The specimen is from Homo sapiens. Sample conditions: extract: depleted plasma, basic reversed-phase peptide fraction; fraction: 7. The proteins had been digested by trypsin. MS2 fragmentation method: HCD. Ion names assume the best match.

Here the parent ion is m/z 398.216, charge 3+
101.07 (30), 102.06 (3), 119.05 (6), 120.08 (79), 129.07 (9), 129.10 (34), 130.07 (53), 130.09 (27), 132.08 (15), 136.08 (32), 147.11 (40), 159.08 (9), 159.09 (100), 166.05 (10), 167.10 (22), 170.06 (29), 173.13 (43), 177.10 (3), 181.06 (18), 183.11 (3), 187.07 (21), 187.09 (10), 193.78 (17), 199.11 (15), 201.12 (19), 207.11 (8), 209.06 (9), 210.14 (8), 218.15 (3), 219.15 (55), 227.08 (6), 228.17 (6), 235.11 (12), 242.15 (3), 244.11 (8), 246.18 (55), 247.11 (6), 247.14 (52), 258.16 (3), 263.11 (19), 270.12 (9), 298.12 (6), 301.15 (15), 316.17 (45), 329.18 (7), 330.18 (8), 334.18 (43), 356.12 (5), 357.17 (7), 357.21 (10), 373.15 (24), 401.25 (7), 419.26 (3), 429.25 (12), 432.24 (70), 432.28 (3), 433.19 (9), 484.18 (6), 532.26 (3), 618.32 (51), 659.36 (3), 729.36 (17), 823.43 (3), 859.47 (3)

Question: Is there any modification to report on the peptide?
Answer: None to report.

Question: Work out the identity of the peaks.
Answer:
ion	m/z
Q immonium	101.07
E immonium	102.06
F immonium	120.08
y1-H2O	129.10
y1-NH3	130.09
y1	147.11
int. GE-CO	159.08
W immonium	159.09
int. SL-CO	173.13
int. SL-H2O	183.11
int. GE	187.07
int. SL	201.12
int. FS-CO	207.11
a2	219.15
y2-H2O	228.17
int. FS	235.11
int. LQ	242.15
int. WG	244.11
y2	246.18
b2	247.14
y5-NH3(2+)	301.15
b3-H2O	316.17
int. SLQ	329.18
b3	334.18
y3-H2O	357.21
int. WGE	373.15
b4-H2O	429.25
y4	432.24
y5	618.32
y6-NH3	729.36
y7	859.47

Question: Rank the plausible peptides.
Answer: VFSLQWGEVK [99%]

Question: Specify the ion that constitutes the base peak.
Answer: Ion: W immonium. m/z: 159.09. Corresponds to the immonium ion of tryptophan.

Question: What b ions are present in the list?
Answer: b2 and b3.